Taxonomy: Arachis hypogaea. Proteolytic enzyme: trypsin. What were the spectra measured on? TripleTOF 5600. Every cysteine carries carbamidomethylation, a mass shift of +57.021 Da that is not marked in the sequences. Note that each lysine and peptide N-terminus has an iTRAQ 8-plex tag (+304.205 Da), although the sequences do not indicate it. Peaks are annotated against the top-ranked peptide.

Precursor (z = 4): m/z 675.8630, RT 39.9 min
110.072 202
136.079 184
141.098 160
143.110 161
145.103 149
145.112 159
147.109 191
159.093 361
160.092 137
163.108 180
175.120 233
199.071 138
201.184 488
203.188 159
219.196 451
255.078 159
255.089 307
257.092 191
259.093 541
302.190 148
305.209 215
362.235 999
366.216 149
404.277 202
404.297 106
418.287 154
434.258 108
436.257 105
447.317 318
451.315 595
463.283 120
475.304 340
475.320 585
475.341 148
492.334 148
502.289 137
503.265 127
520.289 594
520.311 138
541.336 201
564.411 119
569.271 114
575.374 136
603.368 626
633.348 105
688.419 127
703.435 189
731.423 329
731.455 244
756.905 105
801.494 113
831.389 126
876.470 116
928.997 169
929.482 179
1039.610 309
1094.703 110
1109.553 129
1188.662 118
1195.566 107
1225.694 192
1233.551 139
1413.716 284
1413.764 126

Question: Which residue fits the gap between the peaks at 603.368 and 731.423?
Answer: The gap amounts to 128.055; the matching residue is glutamine (Q) at residue mass 128.059.

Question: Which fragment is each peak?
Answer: b1 362.235; b3 603.368; y4 520.289; b2 475.320; Imm-W 159.093; b4 731.423; a2 447.317; y6 1039.610; y1 175.120; y7 1225.694; y14^2+ 928.997; y6^2+ 520.311; a3 575.374; y4-NH3 503.265; y9 1413.764; b9 1188.662; y10^2+ 756.905

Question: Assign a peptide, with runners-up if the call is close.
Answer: GLQQLGDTAVGMWSKPTFR - 99%

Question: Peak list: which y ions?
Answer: y1, y4, y6, y7, y9, y10 and y14.

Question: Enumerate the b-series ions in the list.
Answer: b1, b2, b3, b4 and b9.